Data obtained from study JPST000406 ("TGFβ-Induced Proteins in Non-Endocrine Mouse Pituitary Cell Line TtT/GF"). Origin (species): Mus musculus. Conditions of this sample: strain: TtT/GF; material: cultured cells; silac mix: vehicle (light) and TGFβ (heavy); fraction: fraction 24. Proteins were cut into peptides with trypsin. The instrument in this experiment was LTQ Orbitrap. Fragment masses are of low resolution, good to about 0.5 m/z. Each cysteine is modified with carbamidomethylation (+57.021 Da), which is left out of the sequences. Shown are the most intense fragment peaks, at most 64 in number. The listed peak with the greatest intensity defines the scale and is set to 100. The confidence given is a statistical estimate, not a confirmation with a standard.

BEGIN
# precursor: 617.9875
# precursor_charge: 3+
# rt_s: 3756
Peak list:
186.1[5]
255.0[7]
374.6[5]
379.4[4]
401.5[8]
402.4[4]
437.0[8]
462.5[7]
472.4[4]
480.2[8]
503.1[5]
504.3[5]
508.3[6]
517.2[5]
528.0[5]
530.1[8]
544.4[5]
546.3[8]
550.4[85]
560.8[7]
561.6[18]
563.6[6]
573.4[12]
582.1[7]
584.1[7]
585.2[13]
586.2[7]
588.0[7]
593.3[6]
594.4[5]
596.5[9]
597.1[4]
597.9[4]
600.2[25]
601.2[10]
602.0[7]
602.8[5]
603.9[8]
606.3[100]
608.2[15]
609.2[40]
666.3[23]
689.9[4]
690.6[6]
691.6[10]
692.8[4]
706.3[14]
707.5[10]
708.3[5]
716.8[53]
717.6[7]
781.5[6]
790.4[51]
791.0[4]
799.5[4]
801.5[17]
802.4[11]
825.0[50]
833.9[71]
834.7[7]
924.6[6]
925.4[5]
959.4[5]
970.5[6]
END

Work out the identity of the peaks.
y6 (801.5), y6^2 (401.5), y8 (959.4), y8^2 (480.2), y10^2 (573.4), y12^2 (666.3), y13^2 (716.8), y14^2 (790.4), y15^2 (833.9), b2 (186.1), y4-NH3 (600.2), y15-H2O^2 (825.0), b13-H2O^2 (609.2), y11-H2O^2 or y11-NH3^2 (608.2), y4-NH3 isotope (601.2), y6 isotope (802.4)

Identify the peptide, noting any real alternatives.
ANSFTVSSVSAPSWLHR[+6.0201] - 99%

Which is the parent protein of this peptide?
Vigilin (Hdlbp, Q8VDJ3), residues 361 to 377.

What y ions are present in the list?
y6, y8, y10, y12, y13, y14 and y15.

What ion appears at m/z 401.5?
Ion y6^2 is the peak at m/z 401.5: the last 6 residues (PSWLHR), charge 2+.